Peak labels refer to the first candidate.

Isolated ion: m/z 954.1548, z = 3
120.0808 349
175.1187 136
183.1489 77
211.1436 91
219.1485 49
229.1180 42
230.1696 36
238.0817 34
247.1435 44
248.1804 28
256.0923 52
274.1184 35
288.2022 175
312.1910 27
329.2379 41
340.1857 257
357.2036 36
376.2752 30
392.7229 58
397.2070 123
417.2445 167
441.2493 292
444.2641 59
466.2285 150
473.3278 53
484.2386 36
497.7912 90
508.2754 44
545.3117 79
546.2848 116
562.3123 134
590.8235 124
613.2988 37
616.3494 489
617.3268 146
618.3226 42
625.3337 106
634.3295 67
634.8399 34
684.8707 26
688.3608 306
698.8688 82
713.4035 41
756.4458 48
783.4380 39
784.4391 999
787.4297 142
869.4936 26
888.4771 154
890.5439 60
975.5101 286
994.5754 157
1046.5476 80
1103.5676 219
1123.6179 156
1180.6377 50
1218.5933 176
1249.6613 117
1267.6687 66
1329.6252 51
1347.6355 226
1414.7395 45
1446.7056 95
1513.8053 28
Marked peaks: F immonium = 120.0808 | y1 = 175.1187 | int PL-CO = 183.1489 | int PL = 211.1436 | int FV-CO = 219.1485 | int VE = 229.1180 | intact tag = 230.1696 | int FV = 247.1435 | y2 = 288.2022 | b1 = 329.2379 | int PLE = 340.1857 | int PLEG = 397.2070 | y3 = 417.2445 | b2 = 444.2641 | int PLEGS = 484.2386 | int PAPLE = 508.2754 | b3 = 545.3117 | y4 = 546.2848 | b4 = 616.3494 | y5 = 617.3268 | y6 = 688.3608 | b5 = 713.4035 | a6 = 756.4458 | b6 = 784.4391 | y7 = 787.4297 | y8 = 888.4771 | y9 = 975.5101 | b8 = 994.5754 | y10 = 1046.5476 | y11 = 1103.5676 | b9 = 1123.6179 | b10 = 1180.6377 | y12 = 1218.5933 | b11-H2O = 1249.6613 | b11 = 1267.6687 | y13-H2O = 1329.6252 | y13 = 1347.6355 | b12 = 1414.7395 | y14 = 1446.7056 | b13 = 1513.8053
Ranking:
* (+229.16)-VDTAPAPLEGSFVEDGASTVAAEELR (0.99)
Modifications: a TMT 6/10/11-plex tag on the N-terminus
Theoretical neutral mass: 2859.4341 Da
Bond coverage: 24 of 25
Measured neutral mass: 2859.443 Da

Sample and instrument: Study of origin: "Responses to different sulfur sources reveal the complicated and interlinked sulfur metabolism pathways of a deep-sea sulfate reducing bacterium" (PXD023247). The sample derives from Oceanidesulfovibrio marinus. Sample details: run type: fraction series; strain: CS1; material: cells. Cleaved with trypsin. Acquired on Q Exactive Plus with HCD.